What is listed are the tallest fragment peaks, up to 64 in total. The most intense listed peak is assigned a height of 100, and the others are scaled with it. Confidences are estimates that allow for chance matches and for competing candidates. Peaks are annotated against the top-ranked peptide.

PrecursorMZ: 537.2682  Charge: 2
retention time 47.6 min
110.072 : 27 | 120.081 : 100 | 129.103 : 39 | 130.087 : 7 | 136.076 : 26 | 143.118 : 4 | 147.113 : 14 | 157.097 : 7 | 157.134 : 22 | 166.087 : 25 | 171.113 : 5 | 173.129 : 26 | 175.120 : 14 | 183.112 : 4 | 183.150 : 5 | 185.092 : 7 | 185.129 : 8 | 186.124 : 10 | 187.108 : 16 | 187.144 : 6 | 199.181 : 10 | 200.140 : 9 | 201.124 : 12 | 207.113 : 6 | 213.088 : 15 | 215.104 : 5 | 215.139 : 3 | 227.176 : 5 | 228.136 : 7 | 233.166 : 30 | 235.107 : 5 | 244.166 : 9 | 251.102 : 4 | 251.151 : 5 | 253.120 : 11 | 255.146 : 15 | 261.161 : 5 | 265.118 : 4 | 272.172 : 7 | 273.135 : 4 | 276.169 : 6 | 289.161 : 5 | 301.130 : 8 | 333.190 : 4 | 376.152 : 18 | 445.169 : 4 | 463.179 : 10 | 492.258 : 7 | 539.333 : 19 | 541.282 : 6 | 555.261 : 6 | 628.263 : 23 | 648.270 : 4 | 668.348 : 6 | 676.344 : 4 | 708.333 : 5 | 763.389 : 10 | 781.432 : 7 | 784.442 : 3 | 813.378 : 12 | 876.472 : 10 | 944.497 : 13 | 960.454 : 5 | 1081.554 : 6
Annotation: 166.09 y(1), 253.12 y(2), 628.26 y(5), 813.38 y(7), 960.45 y(8), 261.16 b(2), 272.17 b(5)(2+), 235.11 y(2)-H2O, 233.17 a(2), 376.15 int(PDY), 120.08 imm. F, 136.08 imm. Y
Candidate: LFGKPDYSF (99%)
PTMs: none | Formula: C53H72N10O14 | Error: -1.0 ppm | Intensity explained: 36% | Bond coverage: 6 of 8 | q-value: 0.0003 | Measured neutral mass: 1072.522 Da | Order not shown by the fragments: G3-K4, D6-Y7

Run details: Protease for the digest: trypsin. Fragmentation used: HCD.